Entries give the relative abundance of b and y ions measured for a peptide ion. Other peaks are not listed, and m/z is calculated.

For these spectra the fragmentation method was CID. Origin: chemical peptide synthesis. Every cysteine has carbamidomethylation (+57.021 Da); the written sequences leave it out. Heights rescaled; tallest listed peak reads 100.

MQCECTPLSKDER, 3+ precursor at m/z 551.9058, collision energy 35
175.119[4] y1
260.106[14] b2
304.162[34] y2
419.188[2] y3
420.137[5] b3
422.730[8] y7++
473.254[4] y8++
618.265[14] b10++
634.315[4] y5
675.778[30] b11++
697.806[100] y11++
709.210[2] b5
740.299[2] b12++
761.835[21] y12++
810.258[3] b6
844.452[5] y7

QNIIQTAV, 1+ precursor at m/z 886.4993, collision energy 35
290.171[1] y3
356.193[8] b3
418.230[8] y4
469.277[16] b4
531.314[5] y5
597.336[19] b5
644.398[1] y6
698.383[47] b6
769.420[100] b7

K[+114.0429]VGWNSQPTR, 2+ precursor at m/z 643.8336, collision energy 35
342.214[23] b2
373.219[43] y3
399.235[6] b3
501.278[5] y4
522.765[1] y9++
556.778[6] b9++
585.314[18] b4
588.310[13] y5
699.357[6] b5
702.353[26] y6
786.389[4] b6
888.432[9] y7
914.448[31] b7
945.454[100] y8
1044.522[4] y9
1112.548[3] b9

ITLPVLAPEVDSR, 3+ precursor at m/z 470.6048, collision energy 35
215.139[2] b2
238.627[1] y4++
351.674[100] y6++
377.178[6] y3
387.193[22] y7++
425.276[1] b4
443.735[3] y8++
476.246[4] y4
524.344[4] b5
541.796[11] y10++
598.338[9] y11++
605.289[3] y5
637.428[23] b6
702.342[23] y6
708.465[22] b7
773.379[1] y7
934.561[2] b9

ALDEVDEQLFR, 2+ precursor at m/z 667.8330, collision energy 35
300.155[13] b3
322.187[53] y2
429.198[18] b4
435.271[25] y3
528.266[34] b5
563.330[22] y4
575.772[22] y9++
632.314[3] y10++
643.293[13] b6
692.373[20] y5
772.336[11] b7
807.400[100] y6
900.395[15] b8
906.468[36] y7
1013.479[44] b9
1035.510[14] y8
1150.537[37] y9
1160.547[24] b10

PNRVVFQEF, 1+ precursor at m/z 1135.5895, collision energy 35
368.204[5] b3
467.272[7] b4
566.341[4] b5
669.324[2] y5
713.409[11] b6
841.468[22] b7
924.494[15] y7
970.510[100] b8
1038.537[7] y8